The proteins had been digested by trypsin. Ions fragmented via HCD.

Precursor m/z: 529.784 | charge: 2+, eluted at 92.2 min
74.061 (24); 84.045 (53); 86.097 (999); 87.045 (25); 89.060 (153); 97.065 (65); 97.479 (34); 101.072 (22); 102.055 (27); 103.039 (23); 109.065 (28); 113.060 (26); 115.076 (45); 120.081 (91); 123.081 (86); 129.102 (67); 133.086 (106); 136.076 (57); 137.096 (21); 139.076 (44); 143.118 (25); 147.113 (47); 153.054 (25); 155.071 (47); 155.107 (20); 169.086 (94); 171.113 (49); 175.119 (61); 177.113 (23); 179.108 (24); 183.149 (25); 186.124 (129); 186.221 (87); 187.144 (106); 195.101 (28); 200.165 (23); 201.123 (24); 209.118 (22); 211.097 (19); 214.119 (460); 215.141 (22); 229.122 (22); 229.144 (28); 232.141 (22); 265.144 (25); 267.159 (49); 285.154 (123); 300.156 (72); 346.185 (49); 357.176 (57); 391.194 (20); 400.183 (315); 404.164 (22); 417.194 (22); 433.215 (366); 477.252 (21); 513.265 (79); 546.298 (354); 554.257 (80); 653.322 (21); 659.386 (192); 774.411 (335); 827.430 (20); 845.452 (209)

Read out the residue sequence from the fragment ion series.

The neutral mass is 1057.553 Da for the 2+ precursor at m/z 529.784.

y series | from C-terminus | start H2O + H+ (19.018):
y1 175.119: +156.101 = R
y2 232.141: +57.022 = G
y3 346.185: +114.044 = N
y4 433.215: +87.030 = S
y5 546.298: +113.083 = L/I
y6 659.386: +113.088 = L/I
y7 774.411: +115.025 = D
y8 845.452: +71.041 = A
From the last y ion up to MH+: 213.11 = a gap that fits G + R, or N + V (order open)

We read the b series from the N-terminus, starting from a proton (1.007):
b2 214.119: +213.112 = a gap that fits G + R, or N + V (order open)
b3 285.154: +71.035 = A
b4 400.183: +115.029 = D
b5 513.265: +113.082 = L/I
b ion 827.430: +314.165 = a gap that fits K + W (order open)
Whole peptide (MH+, less water) minus the last b ion: 213.12 = a gap that fits G + R, or N + V (order open)

The steps fix <gap 213.112>ADLLSNGR, where a mass stands for residues that they leave open. Each L may be isoleucine.

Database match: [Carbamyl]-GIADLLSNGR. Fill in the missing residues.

213.112 Da is [Carbamyl]-GI, whose residues add up to 213.111.
Its calculated mass is 1057.552 Da, and the precursor gives 1057.553.

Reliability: 99%
Identified fragments:
- Imm-L/I, 86.097
- y1+, 175.119
- a2+, 186.124
- internal-LS, 201.123
- b2+, 214.119
- y2+, 232.141
- y5-NH3++, 265.144
- b3+, 285.154
- internal-IAD, 300.156
- y3+, 346.185
- b4+, 400.183
- y4+, 433.215
- b5+, 513.265
- y5+, 546.298
- y6+, 659.386
- y7+, 774.411
- b8+, 827.430
- y8+, 845.452